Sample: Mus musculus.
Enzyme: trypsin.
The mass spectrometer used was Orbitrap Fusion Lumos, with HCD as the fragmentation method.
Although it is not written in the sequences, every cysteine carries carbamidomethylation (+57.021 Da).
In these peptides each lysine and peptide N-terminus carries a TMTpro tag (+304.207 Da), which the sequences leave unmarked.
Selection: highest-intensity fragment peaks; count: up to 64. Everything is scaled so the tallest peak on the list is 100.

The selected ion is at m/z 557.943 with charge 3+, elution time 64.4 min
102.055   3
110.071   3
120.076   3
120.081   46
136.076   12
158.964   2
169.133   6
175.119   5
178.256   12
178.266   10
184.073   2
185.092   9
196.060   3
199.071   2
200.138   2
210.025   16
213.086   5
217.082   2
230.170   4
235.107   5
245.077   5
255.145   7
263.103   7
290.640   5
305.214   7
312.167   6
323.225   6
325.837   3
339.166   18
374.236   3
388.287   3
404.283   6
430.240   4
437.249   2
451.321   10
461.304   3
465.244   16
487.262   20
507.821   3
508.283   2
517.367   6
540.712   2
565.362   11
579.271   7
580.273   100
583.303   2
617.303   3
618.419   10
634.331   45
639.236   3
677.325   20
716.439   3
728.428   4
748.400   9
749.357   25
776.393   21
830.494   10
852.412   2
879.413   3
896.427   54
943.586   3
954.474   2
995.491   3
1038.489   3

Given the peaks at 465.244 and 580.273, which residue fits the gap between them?
The gap equals 115.029 and corresponds to aspartate (D), which has a residue mass of 115.027.

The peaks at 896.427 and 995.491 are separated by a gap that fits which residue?
Gap 99.064: valine (V), residue mass 99.068.

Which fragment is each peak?
175.12 is y1+ | 430.24 is y4+ | 487.26 is y5+ | 634.33 is y6+ | 749.36 is y7+ | 896.43 is y8+ | 995.49 is y9+ | 465.24 is b1+ | 580.27 is b2+ | 677.33 is b3+ | 776.39 is b4+ | 1038.49 is b6+ | 255.15 is y2-NH3+ | 312.17 is y3-NH3+ | 617.30 is y6-NH3+ | 437.25 is a1+ | 748.40 is a4+ | 185.09 is int DP-CO | 213.09 is int DP | 235.11 is int FD-CO | 263.10 is int FD | 120.08 is Imm-F | 305.21 is tag ion

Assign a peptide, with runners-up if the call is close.
CDPVFDFGTGPR [very strong, 99%]

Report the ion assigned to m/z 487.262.
m/z 487.262 is assigned as y5+, that is, the last 5 residues (GTGPR), charge 1+.

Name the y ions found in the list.
y1, y4, y5, y6, y7, y8 and y9.